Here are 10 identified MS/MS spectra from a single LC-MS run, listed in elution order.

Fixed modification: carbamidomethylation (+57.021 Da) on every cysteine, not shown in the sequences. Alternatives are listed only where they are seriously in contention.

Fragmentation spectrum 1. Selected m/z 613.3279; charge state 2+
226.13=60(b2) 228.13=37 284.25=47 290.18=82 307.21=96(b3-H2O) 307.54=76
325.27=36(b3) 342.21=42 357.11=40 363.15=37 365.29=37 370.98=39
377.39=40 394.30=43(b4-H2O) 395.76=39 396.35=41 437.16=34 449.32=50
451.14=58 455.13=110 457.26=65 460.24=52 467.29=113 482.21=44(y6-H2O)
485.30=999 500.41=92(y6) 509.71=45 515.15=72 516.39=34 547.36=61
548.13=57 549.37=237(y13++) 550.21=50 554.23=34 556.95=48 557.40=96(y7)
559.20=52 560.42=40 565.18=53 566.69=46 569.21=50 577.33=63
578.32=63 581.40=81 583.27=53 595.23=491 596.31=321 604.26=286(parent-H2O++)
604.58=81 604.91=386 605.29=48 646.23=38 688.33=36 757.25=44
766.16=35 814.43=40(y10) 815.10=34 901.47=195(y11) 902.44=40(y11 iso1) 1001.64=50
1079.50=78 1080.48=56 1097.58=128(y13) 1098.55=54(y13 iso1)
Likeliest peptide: KPVSGAEGGPGAAK
Estimated probability: 99%
Mass error: -4.1 ppm | Precursor neutral mass: 1224.641 Da | Order taken from the database: G5-E7, G9-K14

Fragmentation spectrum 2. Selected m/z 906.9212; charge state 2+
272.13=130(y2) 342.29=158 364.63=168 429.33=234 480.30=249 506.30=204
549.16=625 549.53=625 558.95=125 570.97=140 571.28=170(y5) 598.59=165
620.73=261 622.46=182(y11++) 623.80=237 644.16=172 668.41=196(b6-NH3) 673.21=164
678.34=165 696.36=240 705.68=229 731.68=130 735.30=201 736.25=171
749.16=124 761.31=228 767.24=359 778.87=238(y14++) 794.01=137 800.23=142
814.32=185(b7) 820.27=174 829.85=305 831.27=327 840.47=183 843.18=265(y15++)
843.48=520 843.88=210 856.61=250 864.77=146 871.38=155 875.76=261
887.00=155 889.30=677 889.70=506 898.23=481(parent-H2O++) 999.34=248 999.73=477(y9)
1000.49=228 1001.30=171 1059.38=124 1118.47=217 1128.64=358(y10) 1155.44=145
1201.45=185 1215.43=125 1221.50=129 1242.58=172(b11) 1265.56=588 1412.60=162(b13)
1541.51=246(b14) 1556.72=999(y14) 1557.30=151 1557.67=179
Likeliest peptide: KQPESDEPMAEAVEPR
Estimated probability: 99%
Mass error: -4.5 ppm | Precursor neutral mass: 1811.828 Da | Order taken from the database: P3-S5, P8-E11, A12-V13, P15-R16

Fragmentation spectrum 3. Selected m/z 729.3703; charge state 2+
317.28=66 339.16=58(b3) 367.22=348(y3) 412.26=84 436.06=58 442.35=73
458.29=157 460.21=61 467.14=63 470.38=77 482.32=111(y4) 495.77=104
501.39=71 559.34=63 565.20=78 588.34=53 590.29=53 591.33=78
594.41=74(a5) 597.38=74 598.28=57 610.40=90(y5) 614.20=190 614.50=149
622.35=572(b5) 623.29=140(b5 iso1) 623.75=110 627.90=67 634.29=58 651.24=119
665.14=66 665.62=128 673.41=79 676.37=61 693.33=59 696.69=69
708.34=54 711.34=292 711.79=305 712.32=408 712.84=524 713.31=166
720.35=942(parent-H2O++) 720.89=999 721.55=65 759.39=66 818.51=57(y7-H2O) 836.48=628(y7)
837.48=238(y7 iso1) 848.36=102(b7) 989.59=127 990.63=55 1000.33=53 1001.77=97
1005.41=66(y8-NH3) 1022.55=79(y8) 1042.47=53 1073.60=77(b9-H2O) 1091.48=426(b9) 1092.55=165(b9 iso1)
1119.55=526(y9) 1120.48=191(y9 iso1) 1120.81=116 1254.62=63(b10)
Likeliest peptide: [Gln->pyro-Glu]-QVKPWPEKDYGK
Estimated probability: 99%
Mass error: -6.2 ppm | Precursor neutral mass: 1456.726 Da | Order taken from the database: Q1-K3, P6-E7, G11-K12

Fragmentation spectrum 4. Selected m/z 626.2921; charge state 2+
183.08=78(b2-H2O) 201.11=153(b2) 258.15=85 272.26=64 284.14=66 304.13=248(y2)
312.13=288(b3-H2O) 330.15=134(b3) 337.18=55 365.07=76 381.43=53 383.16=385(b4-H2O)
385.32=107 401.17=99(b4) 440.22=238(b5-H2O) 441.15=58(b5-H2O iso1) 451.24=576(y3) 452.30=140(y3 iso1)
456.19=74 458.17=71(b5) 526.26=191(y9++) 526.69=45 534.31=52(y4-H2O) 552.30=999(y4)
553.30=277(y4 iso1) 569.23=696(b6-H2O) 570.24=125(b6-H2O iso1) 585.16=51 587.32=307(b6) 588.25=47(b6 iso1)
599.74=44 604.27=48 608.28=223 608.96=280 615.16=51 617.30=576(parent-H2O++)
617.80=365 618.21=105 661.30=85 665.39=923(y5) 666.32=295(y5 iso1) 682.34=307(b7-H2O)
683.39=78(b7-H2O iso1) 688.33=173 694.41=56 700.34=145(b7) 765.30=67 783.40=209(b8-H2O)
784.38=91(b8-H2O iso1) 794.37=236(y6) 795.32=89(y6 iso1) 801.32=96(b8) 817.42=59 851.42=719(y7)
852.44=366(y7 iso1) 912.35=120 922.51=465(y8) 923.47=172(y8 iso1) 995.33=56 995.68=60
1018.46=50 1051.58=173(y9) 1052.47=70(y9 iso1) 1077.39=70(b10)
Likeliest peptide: EAEAGELTFER
Estimated probability: 99%
Mass error: -6.6 ppm | Precursor neutral mass: 1250.570 Da | Order taken from the database: E1-A2

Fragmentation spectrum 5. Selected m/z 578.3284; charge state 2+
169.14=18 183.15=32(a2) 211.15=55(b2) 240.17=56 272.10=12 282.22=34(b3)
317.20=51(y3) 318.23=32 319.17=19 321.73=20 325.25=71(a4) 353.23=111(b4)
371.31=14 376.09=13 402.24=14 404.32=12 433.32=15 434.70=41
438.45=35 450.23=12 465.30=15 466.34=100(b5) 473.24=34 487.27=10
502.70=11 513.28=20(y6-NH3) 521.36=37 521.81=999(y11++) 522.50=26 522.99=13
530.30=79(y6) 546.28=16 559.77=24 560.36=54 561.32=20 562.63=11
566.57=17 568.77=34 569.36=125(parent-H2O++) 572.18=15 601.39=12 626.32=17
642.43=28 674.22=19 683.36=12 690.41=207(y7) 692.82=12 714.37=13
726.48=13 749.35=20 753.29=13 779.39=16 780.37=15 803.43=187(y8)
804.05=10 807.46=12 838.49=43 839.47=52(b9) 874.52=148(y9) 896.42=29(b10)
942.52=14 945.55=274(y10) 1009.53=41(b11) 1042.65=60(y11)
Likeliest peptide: IPAALCGGVGLK
Estimated probability: 99%
Mass error: -5.1 ppm | Precursor neutral mass: 1154.642 Da | Order taken from the database: G7-V9

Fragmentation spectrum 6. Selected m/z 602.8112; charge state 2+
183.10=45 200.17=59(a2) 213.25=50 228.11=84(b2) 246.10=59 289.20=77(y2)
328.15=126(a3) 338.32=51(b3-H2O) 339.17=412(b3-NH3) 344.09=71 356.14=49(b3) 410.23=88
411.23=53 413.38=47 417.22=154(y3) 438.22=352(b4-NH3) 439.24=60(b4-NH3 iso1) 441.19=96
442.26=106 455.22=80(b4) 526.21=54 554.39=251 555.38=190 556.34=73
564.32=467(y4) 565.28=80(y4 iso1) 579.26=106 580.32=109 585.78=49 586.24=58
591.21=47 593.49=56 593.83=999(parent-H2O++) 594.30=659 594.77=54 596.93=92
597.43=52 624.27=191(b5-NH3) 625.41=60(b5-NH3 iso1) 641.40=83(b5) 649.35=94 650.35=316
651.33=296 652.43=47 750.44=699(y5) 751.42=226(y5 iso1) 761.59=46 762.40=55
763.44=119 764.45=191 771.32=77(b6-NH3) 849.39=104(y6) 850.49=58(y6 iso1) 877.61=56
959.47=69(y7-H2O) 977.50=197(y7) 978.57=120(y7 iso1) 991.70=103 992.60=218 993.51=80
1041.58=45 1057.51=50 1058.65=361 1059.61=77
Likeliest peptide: QVQVWFQNR
Estimated probability: 99%
Mass error: -5.8 ppm | Precursor neutral mass: 1203.608 Da | Order taken from the database: Q1-V2, N8-R9

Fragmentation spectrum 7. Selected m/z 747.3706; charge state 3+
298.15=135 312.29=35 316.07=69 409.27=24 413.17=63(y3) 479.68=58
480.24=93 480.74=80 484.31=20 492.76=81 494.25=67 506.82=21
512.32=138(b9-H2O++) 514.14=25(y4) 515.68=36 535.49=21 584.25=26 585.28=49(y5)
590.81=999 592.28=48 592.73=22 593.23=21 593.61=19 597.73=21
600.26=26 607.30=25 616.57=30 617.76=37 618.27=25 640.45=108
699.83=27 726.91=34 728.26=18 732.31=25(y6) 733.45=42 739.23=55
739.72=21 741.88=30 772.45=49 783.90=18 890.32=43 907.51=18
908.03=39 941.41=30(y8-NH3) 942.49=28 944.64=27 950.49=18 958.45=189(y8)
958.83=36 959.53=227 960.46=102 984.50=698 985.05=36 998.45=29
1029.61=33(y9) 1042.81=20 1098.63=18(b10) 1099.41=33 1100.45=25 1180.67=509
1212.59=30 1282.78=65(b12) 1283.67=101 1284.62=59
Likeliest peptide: FVESHLNDVGLAPEFATHTR
Estimated probability: 90%
Mass error: -5.4 ppm | Precursor neutral mass: 2239.090 Da | Order taken from the database: F1-G10, P13-E14, H18-R20

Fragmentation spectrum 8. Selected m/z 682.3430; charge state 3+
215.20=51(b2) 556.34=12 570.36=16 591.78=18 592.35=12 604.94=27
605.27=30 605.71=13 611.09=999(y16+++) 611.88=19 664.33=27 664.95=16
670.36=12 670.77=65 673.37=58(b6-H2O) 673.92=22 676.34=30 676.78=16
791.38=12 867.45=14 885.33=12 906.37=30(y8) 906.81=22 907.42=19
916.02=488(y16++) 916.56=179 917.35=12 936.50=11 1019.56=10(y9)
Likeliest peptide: LTPSEYVHVLDSNSNITR
Estimated probability: 90%
Mass error: -7.5 ppm | Precursor neutral mass: 2044.007 Da | Order taken from the database: L1-T2, P3-V9, D11-R18

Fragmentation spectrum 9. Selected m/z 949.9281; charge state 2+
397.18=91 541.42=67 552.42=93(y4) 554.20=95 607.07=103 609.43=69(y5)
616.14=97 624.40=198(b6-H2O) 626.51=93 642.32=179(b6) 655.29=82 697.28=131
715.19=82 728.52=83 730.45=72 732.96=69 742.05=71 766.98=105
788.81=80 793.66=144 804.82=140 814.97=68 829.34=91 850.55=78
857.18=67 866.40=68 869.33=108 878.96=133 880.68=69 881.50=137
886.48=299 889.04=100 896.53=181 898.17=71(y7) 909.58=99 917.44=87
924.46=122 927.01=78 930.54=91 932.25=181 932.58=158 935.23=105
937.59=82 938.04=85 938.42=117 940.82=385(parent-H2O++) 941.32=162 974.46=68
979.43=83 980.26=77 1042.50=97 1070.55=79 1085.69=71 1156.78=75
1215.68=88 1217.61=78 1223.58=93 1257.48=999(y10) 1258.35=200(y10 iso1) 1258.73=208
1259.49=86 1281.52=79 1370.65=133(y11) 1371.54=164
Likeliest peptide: ASIQELPDFCEGVYDR
Estimated probability: 90%
Mass error: -5.3 ppm | Precursor neutral mass: 1897.842 Da | Order taken from the database: A1-E5, P7-F9, C10-E11, V13-R16

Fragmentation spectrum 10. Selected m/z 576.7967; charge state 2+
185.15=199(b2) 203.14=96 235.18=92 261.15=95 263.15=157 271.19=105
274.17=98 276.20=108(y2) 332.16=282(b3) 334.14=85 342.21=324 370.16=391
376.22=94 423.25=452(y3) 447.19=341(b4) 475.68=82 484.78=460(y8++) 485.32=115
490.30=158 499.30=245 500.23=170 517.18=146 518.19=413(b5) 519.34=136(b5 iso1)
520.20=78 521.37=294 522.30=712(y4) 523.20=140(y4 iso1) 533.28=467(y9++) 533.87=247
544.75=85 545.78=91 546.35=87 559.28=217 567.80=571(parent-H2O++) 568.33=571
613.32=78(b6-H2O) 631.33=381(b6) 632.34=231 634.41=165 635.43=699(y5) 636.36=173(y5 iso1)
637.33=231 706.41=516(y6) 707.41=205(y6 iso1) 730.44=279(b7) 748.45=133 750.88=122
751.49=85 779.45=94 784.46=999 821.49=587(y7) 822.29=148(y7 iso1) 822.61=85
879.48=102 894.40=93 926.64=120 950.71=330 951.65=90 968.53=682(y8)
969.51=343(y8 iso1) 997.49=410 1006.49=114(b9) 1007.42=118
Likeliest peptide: SPFDAIVFEK
Estimated probability: 99%
Mass error: -6.4 ppm | Precursor neutral mass: 1151.579 Da | Order taken from the database: none

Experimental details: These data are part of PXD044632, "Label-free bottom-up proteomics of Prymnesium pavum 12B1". The sample is from Prymnesium parvum. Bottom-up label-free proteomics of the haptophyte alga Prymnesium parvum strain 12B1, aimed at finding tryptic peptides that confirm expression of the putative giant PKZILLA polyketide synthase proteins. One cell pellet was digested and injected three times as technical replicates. The sample: strain: 12B1; material: lyophilized cell pellet; extract: tryptic peptides (urea/SDS lysate). enzyme=trypsin. Fragmentation was carried out by CID, with Orbitrap Fusion as the instrument. Fragment m/z values are accurate only to about 0.5.